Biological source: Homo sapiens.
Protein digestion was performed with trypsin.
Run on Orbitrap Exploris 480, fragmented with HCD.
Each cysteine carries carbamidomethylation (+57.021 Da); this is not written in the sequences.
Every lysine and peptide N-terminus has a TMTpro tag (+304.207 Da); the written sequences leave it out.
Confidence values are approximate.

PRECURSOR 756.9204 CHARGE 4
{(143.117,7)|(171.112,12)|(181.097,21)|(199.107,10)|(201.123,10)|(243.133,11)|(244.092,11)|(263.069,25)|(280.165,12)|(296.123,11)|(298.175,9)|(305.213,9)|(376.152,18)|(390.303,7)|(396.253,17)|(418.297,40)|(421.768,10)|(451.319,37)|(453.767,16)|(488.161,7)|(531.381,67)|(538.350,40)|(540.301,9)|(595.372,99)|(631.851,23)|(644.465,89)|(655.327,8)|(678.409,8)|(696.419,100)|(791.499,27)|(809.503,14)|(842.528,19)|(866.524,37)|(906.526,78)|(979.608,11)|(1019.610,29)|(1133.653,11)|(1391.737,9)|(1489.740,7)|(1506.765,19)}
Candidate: ILLM(+15.99)DLNEEDPTVLELGITGSK (secure)
PTMs: oxidation on M4 | Elemental formula: C121[13C]14H228N26[15N]4O44S | Error: -2.4 ppm | Backbone bonds with an ion: 16 of 21 | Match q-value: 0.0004 | Protein match: Serum paraoxonase/arylesterase 1 (PON1, P27169) | Taxon: Homo sapiens | Neutral mass: 3023.652 Da
Interpreted peaks: internal LG-CO 143.117 | internal LG 171.112 | internal PT-H2O 181.097 | internal PT 199.107 | internal TV 201.123 | internal LE 243.133 | internal NE 244.092 | internal M(+15.99)D 263.069 | internal PTV-H2O 280.165 | internal PTV 298.175 | tag ion 305.213 | internal LM(+15.99)D 376.152 | a1 390.303 | y5-H2O^2 396.253 | b1 418.297 | y1 451.319 | internal NEED 488.161 | b2 531.381 | y2 538.350 | internal PTVLE 540.301 | y3 595.372 | b3 644.465 | y4-H2O 678.409 | y4 696.419 | b4 791.499 | y5 809.503 | b5-CH4SO 842.528 | y6 866.524 | b5 906.526 | y7 979.608 | b6 1019.610 | b7 1133.653 | b9 1391.737 | b10-NH3 1489.740 | b10 1506.765